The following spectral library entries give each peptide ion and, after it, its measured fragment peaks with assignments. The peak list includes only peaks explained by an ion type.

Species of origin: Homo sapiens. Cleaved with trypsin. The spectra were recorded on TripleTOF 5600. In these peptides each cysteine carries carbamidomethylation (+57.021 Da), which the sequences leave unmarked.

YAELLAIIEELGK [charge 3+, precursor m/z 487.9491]
86.100/37.8 imm L/I
136.080/7.1 imm Y
186.126/8.7 y2-H2O+
204.138/15.3 y2+
207.113/15.9 a2+
235.113/17.5 b2+
314.175/8.7 int AEL
344.707/19.7 y6++
364.154/15.3 b3+
372.181/24.6 int IEE
428.256/15.9 y4-H2O+
446.267/19.7 y4+
477.229/22.1 b4+
557.294/20.2 y5-H2O+
575.309/100.0 y5+
590.325/19.7 b5+
661.362/51.1 b6+
670.391/9.9 y6-H2O+
688.387/33.6 y6+
774.443/10.9 b7+
801.490/37.3 y7+
872.527/13.1 y8+
Confidence in the match: firm, 99%

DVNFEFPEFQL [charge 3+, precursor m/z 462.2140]
84.044/39.3 imm E-H2O
86.095/32.8 imm L/I
187.105/79.2 a2+
243.131/26.2 y2-NH3+
260.158/29.7 y2+
329.141/85.8 b3+
374.165/32.8 int EFP
424.179/32.8 int FEF
458.200/19.6 b4-H2O+
476.206/78.6 b4+
502.222/100.0 int PEFQ
588.226/32.8 b5-NH3+
633.316/66.1 y5+
752.314/41.2 b6+
978.420/26.2 b8+
Confidence in the match: firm, 98%

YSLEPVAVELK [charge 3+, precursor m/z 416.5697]
86.098/3.6 imm L/I
129.102/2.0 y1-H2O+
136.078/3.8 imm Y
143.118/2.8 int VA-CO
147.113/3.3 y1+
171.113/4.2 int VA
244.661/2.5 y4++
251.102/3.0 b2+
260.198/11.3 y2+
280.180/4.4 y5++
346.174/6.3 b3-H2O+
364.190/2.8 b3+
371.232/9.5 y3-H2O+
378.243/2.5 y7++
389.237/5.4 y3+
465.238/4.6 a4+
475.217/5.1 b4-H2O+
488.309/18.4 y4+
493.238/22.3 b4+
559.343/100.0 y5+
572.262/4.4 b5-H2O+
590.273/19.4 b5+
658.416/4.4 y6+
689.340/9.4 b6+
755.472/3.8 y7+
760.393/3.3 b7+
Confidence in the match: firm, 99%